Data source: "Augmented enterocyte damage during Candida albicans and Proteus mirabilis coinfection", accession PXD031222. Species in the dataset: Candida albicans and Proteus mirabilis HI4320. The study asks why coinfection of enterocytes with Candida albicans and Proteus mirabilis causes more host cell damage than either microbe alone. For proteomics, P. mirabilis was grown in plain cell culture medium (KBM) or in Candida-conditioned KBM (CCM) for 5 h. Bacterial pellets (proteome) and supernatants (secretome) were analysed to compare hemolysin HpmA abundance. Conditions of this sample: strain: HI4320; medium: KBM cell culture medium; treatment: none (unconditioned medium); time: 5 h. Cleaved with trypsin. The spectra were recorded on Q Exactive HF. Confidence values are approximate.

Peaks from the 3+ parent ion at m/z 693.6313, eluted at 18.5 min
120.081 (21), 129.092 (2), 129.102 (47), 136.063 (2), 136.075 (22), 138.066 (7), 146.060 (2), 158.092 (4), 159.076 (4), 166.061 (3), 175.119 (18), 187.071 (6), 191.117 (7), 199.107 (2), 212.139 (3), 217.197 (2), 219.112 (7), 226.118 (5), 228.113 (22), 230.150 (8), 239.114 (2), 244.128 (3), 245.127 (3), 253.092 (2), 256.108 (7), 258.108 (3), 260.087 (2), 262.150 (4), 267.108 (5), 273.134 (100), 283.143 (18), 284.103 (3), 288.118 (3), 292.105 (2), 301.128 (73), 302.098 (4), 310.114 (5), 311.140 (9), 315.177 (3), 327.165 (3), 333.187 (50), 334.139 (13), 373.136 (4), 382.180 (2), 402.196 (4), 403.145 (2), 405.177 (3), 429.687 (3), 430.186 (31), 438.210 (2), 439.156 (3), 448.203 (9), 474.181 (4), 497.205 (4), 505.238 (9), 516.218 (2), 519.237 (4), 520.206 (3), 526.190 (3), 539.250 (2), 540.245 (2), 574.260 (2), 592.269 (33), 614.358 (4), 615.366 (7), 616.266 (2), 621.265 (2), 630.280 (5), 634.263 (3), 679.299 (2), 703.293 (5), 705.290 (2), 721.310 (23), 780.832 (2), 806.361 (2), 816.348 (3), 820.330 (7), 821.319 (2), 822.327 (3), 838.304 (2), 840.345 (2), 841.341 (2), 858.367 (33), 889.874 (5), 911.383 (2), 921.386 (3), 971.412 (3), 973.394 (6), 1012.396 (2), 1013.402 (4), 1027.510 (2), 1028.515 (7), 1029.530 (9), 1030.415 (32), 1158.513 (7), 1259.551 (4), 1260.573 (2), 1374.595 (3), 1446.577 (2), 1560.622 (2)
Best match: HYFADADTKGDHESGDASR - confident, 99%
Mods: none | Chemical formula: C86H123N27O34 | Mass error: -0.2 ppm | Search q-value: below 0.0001 | Measured neutral mass: 2077.872 Da
Ions assigned:
m/z 120.081: imm(F)
m/z 136.075: imm(Y)
m/z 158.092: y1-NH3
m/z 159.076: AS internal
m/z 175.119: y1
m/z 187.071: AD internal
m/z 191.117: FA-CO internal
m/z 212.139: TK-H2O internal
m/z 219.112: FA internal
m/z 230.150: TK internal
m/z 239.114: HE-CO internal
m/z 245.127: y2-NH3
m/z 253.092: DH internal
m/z 258.108: ADA internal
m/z 260.087: SGD internal
m/z 262.150: y2
m/z 267.108: HE internal
m/z 273.134: a2
m/z 283.143: YF-CO internal
m/z 288.118: ADT internal
m/z 301.128: b2
m/z 302.098: DAD internal
m/z 310.114: GDH internal
m/z 311.140: YF internal
m/z 315.177: y3-H2O
m/z 333.187: y3
m/z 334.139: FAD internal
m/z 373.136: ADAD internal
m/z 402.196: DTKG internal
m/z 403.145: DADT internal
m/z 405.177: FADA internal
m/z 429.687: y8 2+
m/z 430.186: b3-H2O
m/z 438.210: KGDH internal
m/z 439.156: GDHE internal
m/z 448.203: b3
m/z 497.205: YFAD internal
m/z 505.238: y5
m/z 519.237: b4
m/z 574.260: y6-H2O
m/z 592.269: y6
m/z 630.280: y12 2+
m/z 634.263: b5
m/z 703.293: y7-H2O
m/z 705.290: b6
m/z 721.310: y7
m/z 780.832: y15 2+
m/z 816.348: b15 2+
m/z 820.330: b7
m/z 840.345: y8-H2O
m/z 841.341: y8-NH3
m/z 858.367: y8
m/z 889.874: y17 2+
m/z 921.386: b8
m/z 971.412: y18 2+
m/z 973.394: y9
m/z 1012.396: y10-H2O
m/z 1013.402: y10-NH3
m/z 1030.415: y10
m/z 1158.513: y11
m/z 1259.551: y12
m/z 1374.595: y13
m/z 1560.622: y15